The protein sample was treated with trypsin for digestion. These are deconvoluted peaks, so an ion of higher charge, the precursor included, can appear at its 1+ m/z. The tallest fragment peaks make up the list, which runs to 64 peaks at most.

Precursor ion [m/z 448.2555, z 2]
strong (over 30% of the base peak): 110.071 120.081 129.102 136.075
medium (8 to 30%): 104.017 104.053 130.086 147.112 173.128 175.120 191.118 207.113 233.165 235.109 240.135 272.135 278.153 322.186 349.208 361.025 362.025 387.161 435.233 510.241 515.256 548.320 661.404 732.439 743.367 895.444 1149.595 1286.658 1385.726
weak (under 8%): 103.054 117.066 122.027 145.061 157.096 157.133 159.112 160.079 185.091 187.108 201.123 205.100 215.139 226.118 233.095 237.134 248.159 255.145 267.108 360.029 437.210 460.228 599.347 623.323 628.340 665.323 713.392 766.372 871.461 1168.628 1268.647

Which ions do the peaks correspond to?
175.12: y1
435.23: y3
548.32: y4
661.40: y5
732.44: y6
235.11: b2
255.15: y2-NH3
207.11: a2
136.08: immonium Y

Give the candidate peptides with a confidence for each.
{"YALLYPR": 0.98}